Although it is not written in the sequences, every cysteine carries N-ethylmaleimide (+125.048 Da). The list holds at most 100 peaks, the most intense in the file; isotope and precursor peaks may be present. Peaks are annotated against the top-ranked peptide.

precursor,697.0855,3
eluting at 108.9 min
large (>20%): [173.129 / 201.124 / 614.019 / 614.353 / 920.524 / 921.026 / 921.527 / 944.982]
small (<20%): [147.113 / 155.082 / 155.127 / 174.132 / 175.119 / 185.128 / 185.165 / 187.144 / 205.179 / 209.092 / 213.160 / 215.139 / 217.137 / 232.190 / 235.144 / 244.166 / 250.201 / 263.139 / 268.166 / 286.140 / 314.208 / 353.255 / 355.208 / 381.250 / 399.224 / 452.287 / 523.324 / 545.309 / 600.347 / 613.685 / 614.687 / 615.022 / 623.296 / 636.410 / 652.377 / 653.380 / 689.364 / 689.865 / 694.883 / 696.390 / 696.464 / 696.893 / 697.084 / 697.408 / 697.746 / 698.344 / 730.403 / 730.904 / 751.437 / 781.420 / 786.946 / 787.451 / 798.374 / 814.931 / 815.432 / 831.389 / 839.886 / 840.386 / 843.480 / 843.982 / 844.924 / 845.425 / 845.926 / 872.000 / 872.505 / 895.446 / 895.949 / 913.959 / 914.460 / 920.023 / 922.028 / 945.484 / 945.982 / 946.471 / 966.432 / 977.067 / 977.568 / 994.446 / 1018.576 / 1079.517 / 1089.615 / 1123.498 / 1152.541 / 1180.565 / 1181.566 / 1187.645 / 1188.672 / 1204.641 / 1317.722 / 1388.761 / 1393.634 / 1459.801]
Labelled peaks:
155.127	y1
355.208	y3
652.377	y6
781.420	y7
1018.576	y9
1089.615	y10
545.309	y10^2+
1204.641	y11
1317.722	y12
1388.761	y13
694.883	y13^2+
1459.801	y14
730.403	y14^2+
786.946	y15^2+
843.480	y16^2+
872.000	y17^2+
920.524	y18^2+
614.019	y18^3+
977.067	y19^2+
250.201	b2
232.190	b2-18
697.084	precursor^3+
268.166	internal IPG
381.250	internal IPGL
452.287	internal PGLLA
523.324	internal PGLLAA
614.353	y18^3+ isotope
614.687	y18^3+ 2nd isotope
615.022	y18^3+ 3rd isotope
653.380	y6 isotope
730.904	y14^2+ isotope
787.451	y15^2+ isotope
843.982	y16^2+ isotope
872.505	y17^2+ isotope
921.026	y18^2+ isotope
921.527	y18^2+ 2nd isotope
922.028	y18^2+ 3rd isotope
977.568	y19^2+ isotope
Best candidate: K[+8.0142]IPGLLAALDATK[+8.0142]EPSIAEK[+8.0142]
Match confidence: very high, 99%
Error: +4.3 ppm | Share of listed intensity explained: 52% | Backbone bonds with an ion: 15 of 19 | Neutral mass: 2088.235 Da | Order taken from the database: T12-K13, P15-I17, A18-E19

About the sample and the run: The sample material stems from Drosophila melanogaster. Conditions of this sample: strain: S2R+; material: cells; silac mix: Hakai knockdown (heavy) vs lacZ control knockdown (light), forward. Cleaved with trypsin. Data were collected with HCD fragmentation on Q Exactive Plus.